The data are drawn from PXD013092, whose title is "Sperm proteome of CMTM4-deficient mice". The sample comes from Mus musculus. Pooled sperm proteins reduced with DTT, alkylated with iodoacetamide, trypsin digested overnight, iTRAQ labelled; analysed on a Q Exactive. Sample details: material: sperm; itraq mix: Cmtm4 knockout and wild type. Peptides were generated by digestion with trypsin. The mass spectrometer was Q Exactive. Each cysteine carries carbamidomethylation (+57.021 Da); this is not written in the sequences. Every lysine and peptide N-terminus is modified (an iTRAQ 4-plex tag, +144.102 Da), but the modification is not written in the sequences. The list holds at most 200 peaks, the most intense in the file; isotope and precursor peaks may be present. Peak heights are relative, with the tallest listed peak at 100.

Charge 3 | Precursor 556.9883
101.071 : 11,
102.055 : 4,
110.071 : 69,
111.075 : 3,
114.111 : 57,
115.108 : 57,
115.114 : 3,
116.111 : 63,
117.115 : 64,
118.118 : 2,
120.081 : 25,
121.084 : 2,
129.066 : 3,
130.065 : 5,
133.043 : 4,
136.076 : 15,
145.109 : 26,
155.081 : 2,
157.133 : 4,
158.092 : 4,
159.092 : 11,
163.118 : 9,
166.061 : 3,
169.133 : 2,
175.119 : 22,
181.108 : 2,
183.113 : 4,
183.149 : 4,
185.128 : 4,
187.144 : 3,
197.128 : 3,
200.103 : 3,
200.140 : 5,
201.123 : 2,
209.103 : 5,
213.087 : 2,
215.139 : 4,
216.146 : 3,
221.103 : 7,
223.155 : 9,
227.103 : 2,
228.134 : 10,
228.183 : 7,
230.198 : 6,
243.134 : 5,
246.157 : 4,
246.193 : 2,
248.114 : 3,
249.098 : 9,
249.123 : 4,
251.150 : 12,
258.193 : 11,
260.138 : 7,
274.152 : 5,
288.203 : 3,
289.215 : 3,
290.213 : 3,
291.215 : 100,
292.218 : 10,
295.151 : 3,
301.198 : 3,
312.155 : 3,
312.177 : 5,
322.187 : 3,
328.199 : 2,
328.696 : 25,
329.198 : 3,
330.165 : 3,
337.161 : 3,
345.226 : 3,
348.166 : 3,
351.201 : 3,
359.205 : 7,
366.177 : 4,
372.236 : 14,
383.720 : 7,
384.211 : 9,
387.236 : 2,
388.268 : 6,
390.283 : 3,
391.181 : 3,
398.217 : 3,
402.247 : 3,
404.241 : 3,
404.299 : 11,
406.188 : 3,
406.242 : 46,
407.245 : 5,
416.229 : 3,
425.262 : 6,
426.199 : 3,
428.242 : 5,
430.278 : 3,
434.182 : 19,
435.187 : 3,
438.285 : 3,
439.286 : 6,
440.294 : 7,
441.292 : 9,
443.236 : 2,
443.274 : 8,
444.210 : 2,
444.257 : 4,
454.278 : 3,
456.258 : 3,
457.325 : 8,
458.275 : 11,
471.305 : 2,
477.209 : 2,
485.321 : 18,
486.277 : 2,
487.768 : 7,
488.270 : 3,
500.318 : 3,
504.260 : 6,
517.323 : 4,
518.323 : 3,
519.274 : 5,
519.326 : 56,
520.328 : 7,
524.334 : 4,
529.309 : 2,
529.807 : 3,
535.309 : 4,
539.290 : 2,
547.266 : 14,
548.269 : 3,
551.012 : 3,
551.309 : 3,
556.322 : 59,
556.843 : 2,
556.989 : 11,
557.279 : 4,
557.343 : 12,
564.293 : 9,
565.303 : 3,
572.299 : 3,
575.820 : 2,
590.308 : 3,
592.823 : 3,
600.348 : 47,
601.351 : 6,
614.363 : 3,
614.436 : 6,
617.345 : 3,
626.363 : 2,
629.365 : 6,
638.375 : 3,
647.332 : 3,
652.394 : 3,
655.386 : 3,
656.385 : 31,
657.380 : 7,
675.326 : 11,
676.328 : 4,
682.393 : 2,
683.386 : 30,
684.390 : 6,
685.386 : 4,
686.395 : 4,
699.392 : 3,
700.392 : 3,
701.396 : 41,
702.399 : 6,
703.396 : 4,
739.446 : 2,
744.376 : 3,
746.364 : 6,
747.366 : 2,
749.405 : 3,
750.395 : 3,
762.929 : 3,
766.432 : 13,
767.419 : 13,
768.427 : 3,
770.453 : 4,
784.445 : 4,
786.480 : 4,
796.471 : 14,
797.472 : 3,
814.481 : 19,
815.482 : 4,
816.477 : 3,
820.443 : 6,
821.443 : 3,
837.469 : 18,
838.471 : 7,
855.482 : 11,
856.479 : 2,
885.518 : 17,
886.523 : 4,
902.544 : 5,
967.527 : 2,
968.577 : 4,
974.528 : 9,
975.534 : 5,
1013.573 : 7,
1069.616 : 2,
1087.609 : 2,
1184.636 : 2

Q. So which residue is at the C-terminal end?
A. That is lysine (K).

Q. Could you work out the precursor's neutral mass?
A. 1667.943 Da, obtained as 3 × (m/z − 1.00728).

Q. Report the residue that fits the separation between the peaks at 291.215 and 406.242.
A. The residue matching the gap of 115.027 is aspartate (D), residue mass 115.027.

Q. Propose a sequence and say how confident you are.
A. {"LNLDTLAQHLDK": "99%"}

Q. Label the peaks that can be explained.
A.
ion	m/z
imm. Q	101.07
imm. H	110.07
imm. H M+1	111.08
tag reporter	114.11
tag reporter	115.11
tag reporter	115.11
tag reporter	116.11
tag reporter	117.12
tag reporter M+1	118.12
tag ion	145.11
internal LA-CO	157.13
internal LA	185.13
internal TL-CO	187.14
internal TL-H2O	197.13
internal AQ	200.10
internal NL-CO	200.14
internal TL	215.14
internal HL-CO	223.16
internal NL	228.13
a1	230.20
internal HL	251.15
b1	258.19
y1	291.22
y1 M+1	292.22
internal LDT-H2O	312.16
y4++	328.70
y4++ M+1	329.20
internal LDT	330.17
internal AQH	337.16
internal HLD	366.18
b2	372.24
y5-H2O++	383.72
y5-NH3++	384.21
y2	406.24
y2 M+1	407.25
y6++	428.24
internal NLDT	444.21
a3	457.33
b3	485.32
y3	519.33
y3 M+1	520.33
y8++	535.31
prec-NH3+++	551.31
prec+++	556.99
b9++	575.82
y9++	592.82
b4	600.35
b4 M+1	601.35
y4-H2O	638.38
y4	656.39
b5-H2O	683.39
b5-H2O M+1	684.39
b5	701.40
b5 M+1	702.40
b5 M+2	703.40
y5-H2O	766.43
y5-NH3	767.42
y5-NH3 M+1	768.43
y5	784.45
a6	786.48
b6-H2O	796.47
b6-H2O M+1	797.47
b6	814.48
b6 M+1	815.48
y6-H2O	837.47
y6-H2O M+1	838.47
y6	855.48
y6 M+1	856.48
b7	885.52
b7 M+1	886.52
b8	1013.57
y8	1069.62
y9	1184.64

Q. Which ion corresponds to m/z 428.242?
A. At m/z 428.242 the ion is y6++, which denotes the last 6 residues (AQHLDK), charge 2+.

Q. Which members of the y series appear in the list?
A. y1, y2, y3, y4, y5, y6, y8 and y9.

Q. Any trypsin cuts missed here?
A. No, none.